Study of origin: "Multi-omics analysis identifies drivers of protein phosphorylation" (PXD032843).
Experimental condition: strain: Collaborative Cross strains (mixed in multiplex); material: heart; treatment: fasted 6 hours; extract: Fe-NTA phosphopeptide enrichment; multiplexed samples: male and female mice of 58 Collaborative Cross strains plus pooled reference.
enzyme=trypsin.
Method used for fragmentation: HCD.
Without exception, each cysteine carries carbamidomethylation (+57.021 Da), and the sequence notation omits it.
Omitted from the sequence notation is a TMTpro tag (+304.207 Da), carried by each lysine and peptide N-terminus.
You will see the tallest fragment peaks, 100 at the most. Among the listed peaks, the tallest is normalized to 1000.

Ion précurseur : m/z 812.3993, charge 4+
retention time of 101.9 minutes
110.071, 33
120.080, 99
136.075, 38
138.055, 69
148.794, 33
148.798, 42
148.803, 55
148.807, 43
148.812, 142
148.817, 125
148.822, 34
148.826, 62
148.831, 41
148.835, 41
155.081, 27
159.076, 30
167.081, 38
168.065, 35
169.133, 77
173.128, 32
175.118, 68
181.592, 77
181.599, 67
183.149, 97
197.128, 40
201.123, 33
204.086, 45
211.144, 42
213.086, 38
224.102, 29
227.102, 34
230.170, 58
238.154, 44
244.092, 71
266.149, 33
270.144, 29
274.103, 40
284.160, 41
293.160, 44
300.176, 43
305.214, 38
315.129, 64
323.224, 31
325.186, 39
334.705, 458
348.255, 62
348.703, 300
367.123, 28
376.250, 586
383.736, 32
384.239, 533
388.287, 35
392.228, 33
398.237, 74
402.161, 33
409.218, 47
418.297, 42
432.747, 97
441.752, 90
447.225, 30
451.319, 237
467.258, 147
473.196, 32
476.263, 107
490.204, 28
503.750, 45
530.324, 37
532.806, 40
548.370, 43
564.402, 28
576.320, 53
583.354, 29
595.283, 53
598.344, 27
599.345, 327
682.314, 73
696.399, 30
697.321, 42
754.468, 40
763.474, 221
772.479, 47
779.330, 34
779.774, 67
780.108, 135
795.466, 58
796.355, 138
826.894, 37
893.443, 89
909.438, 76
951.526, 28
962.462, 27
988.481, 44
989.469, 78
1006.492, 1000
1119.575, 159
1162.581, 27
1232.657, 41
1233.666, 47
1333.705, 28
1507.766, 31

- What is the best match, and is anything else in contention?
  APGS(+79.97)PVSSLSADQASSSTLLPLNSGEFSR
Estimated probability: 99%

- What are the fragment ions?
    175.118 y1
  409.218 y3
  595.283 y5
  682.314 y6
  796.355 y7
  909.438 y8
  1006.492 y9
  503.750 y9++
  1119.575 y10
  1232.657 y11
  1333.705 y12
  1507.766 y14
  376.250 b1
  530.324 b3
  697.321 b4
  893.443 b6
  779.330 y7-NH3
  988.481 y9-H2O
  989.469 y9-NH3
  599.345 b4-H3PO4
  696.399 b5-H3PO4
  795.466 b6-H3PO4
  962.462 b7-H2O
  1162.581 b9-H2O
  348.255 a1
  266.149 internal-PVS-H2O
  274.103 internal-SAD
  284.160 internal-PVS
  315.129 internal-ADQ
  325.186 internal-PLN
  402.161 internal-SADQ
  120.080 F immonium
  305.214 cleaved tag
  1233.666 y11 iso1